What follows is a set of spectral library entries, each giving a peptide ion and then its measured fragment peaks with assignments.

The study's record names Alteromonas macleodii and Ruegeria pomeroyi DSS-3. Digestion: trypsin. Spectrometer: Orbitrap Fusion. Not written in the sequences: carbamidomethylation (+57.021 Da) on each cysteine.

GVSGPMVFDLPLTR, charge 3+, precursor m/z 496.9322
153.10	5	?
157.10	15	b2
157.13	6	?
158.09	8	y1-NH3
159.08	8	?
159.09	5	?
175.12	62	y1
179.08	5	?
183.15	26	?
185.16	5	?
187.09	17	?
197.09	5	?
201.11	8	?
201.12	26	?
211.14	18	?
219.11	6	?
229.10	8	?
229.12	19	?
235.09	16	?
242.11	22	int SGP
243.65	25	y4(2+)
244.09	6	?
244.16	16	?
259.14	7	y2-NH3
263.10	6	?
276.17	25	y2
292.16	5	?
297.16	7	?
303.18	15	?
308.20	25	?
322.19	17	?
331.20	16	?
361.08	7	?
361.20	6	?
379.23	19	?
389.07	15	?
389.25	24	y3
391.07	8	?
393.22	68	?
412.16	5	?
427.20	5	?
439.84	12	?
446.27	6	?
469.28	5	y4-NH3
477.83	5	?
486.30	100	y4
492.29	47	?
510.27	5	?
517.31	8	?
518.27	26	?
519.10	5	?
529.24	5	b6
599.38	34	y5
605.37	22	?
622.32	36	?
641.32	13	?
714.41	30	y6
759.40	7	?
777.43	15	?
848.46	8	?
861.48	31	y7
919.50	7	?
960.55	8	y8
961.57	5	?
Confidence: 0.99

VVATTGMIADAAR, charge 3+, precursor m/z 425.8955
157.13	8	?
158.09	16	y1-NH3
159.08	9	?
170.06	6	?
171.15	24	a2
173.09	5	?
175.12	72	y1
183.15	5	?
185.09	6	?
185.13	7	?
185.16	8	?
187.07	9	?
188.07	9	?
191.08	10	?
197.13	6	?
199.14	12	b2
201.12	11	?
202.09	7	?
206.08	10	?
215.14	6	?
229.13	9	y2-NH3
233.09	11	?
245.08	6	?
246.16	7	y2
251.10	100	?
258.11	10	int ADA
265.12	34	?
274.19	5	?
286.19	7	?
290.12	5	int TGM
293.11	12	?
300.17	5	y3-NH3
303.21	7	?
317.19	59	y3
352.21	6	?
369.26	7	?
374.25	21	?
407.72	13	?
408.14	11	?
412.22	8	?
416.73	6	?
430.23	7	?
432.22	44	y4
454.35	8	?
460.29	8	?
467.26	5	?
475.30	37	?
482.35	12	?
483.35	14	?
498.26	8	?
503.26	84	y5
511.29	8	b6-H2O
515.79	8	?
529.30	6	b6
543.26	6	?
575.31	5	?
588.38	23	?
616.34	25	y6
690.34	5	?
691.35	7	?
703.41	39	?
804.40	10	y8
832.45	19	?
905.45	6	y9
Confidence: 0.99

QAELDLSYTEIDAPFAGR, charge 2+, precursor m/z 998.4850
154.10	6	?
155.08	12	?
158.09	4	y1-NH3
172.11	14	a2
173.09	4	int AE-CO
175.12	14	y1
182.09	13	b2-H2O
183.08	14	b2-NH3
197.13	5	?
200.10	31	b2
201.09	7	int AE
201.12	6	int LS
225.12	5	int EL-H2O
229.12	5	int LD
232.14	12	y2
242.15	5	?
243.13	6	int EL
272.17	24	?
283.14	4	?
284.12	5	int DAP
303.18	9	y3
311.13	16	b3-H2O
312.12	24	b3-NH3
329.15	42	b3
340.15	13	int ELD-H2O
358.16	13	int ELD
379.20	7	?
397.21	10	int IDAP
424.22	8	b4-H2O
425.20	15	b4-NH3
429.19	6	int AELD
530.27	8	y5-NH3
539.25	31	b5-H2O
540.23	31	b5-NH3
547.30	49	y5
557.25	11	b5
618.33	100	y6
631.30	17	?
652.33	5	b6-H2O
653.32	7	b6-NH3
670.34	5	b6
722.34	6	?
733.36	25	y7
740.35	7	b7-NH3
846.44	24	y8
974.46	4	?
975.49	21	y9
982.45	6	?
989.47	9	parent-H2O(2+)
989.99	14	?
1000.54	8	?
1001.52	5	?
1076.54	47	y10
1239.60	45	y11
1308.61	6	?
1326.63	67	y12
1426.78	4	?
1439.71	31	y13
1485.77	5	?
1554.74	31	y14
1573.82	5	?
1574.84	4	?
1667.83	14	y15
1796.88	8	y16
Confidence: 0.99

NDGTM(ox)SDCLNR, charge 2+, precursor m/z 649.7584
152.06	17	?
160.08	42	?
175.12	68	y1
181.51	9	?
184.07	13	?
202.08	16	a2
205.10	13	?
213.05	11	b2-NH3
230.08	81	b2
244.13	16	?
289.16	45	y2
388.23	24	?
494.22	17	?
526.22	15	y9-H2O(2+)
531.96	14	?
533.26	92	?
562.28	64	y4
641.34	19	?
677.30	52	y5
746.34	22	y6-H2O
764.34	100	y6
839.41	15	?
911.38	22	y7
1005.44	25	y9-CH4SO
Confidence: 0.99

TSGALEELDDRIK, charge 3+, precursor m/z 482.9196
155.08	13	?
157.13	25	int AL-CO
159.09	17	?
161.09	100	a2
171.08	27	b2-H2O
171.15	24	?
175.12	26	?
181.06	17	?
185.13	22	int AL
185.16	59	?
187.11	20	?
189.09	44	b2
197.13	18	?
198.09	16	int SGA-H2O
215.14	33	int LE-CO
216.10	60	int SGA
226.08	13	?
228.10	22	b3-H2O
242.15	30	int GAL
243.13	43	int LE
259.09	14	int EE
260.20	42	y2
276.13	16	?
288.20	17	?
294.18	18	?
372.18	14	int LEE
390.21	25	?
403.23	15	?
416.30	47	y3
435.74	12	y7-H2O(2+)
444.32	31	?
472.76	20	?
473.27	20	?
500.26	29	y8-H2O(2+)
502.20	14	?
503.29	20	?
509.26	19	y8(2+)
509.78	19	?
518.25	15	?
531.32	83	y4
555.35	21	?
565.81	29	y9(2+)
572.25	28	?
572.38	11	?
573.24	23	?
574.33	12	?
601.33	12	y10(2+)
628.34	12	y5-H2O
629.83	27	y11(2+)
632.38	32	?
646.35	83	y5
673.35	19	y12(2+)
685.33	18	?
718.38	36	?
759.44	69	y6
761.42	14	?
870.47	25	y7-H2O
871.46	15	y7-NH3
872.45	12	?
888.48	86	y7
890.47	30	?
999.50	30	y8-H2O
1017.52	83	y8
1130.60	16	y9
Confidence: 0.99